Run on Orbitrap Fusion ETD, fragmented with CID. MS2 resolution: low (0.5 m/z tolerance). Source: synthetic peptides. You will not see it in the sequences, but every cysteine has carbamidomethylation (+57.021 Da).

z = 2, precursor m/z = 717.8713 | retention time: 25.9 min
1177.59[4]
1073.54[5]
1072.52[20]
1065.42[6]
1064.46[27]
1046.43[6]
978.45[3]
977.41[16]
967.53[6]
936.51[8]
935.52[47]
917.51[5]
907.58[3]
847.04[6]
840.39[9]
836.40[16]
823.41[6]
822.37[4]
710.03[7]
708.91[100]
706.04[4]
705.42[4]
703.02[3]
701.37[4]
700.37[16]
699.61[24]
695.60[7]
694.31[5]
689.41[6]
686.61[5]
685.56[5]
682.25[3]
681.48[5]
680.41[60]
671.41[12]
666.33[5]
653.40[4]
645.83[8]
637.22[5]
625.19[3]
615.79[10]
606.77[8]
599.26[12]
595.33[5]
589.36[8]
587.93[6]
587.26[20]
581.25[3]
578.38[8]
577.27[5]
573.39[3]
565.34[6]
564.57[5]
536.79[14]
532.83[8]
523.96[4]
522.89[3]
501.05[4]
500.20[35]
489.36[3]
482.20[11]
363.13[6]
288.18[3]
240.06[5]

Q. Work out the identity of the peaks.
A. {"708.91": "prec-H2O^2+", "680.41": "b13^2+ or y13-H2O^2+", "935.52": "b9", "500.20": "y5", "1064.46": "y10", "587.26": "b11^2+", "1072.52": "b10", "836.40": "b8", "977.41": "y9", "536.79": "b10^2+", "671.41": "b13-H2O^2+", "599.26": "y6", "482.20": "y5-H2O", "615.79": "b12^2+", "840.39": "y8", "606.77": "b12-H2O^2+", "532.83": "y10^2+", "936.51": "b9 isotope", "589.36": "y11^2+", "645.83": "y12^2+", "363.13": "y4", "1065.42": "y10 isotope", "1046.43": "y10-H2O", "823.41": "y8-NH3", "689.41": "y13^2+", "595.33": "b6", "917.51": "b9-H2O", "1073.54": "b10 isotope", "240.06": "b3-H2O", "694.31": "y7-H2O", "577.27": "b6-H2O", "822.37": "y8-H2O", "501.05": "y5 isotope", "705.42": "b7-H2O", "1177.59": "y11", "581.25": "y6-H2O", "978.45": "y9 isotope"}

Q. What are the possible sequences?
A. GSLISHQLVHTGEG (prob. 0.99)

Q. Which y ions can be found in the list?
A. y4, y5, y6, y8, y9, y10, y11, y12 and y13.

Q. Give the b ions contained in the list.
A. b6, b8, b9, b10, b11 and b12.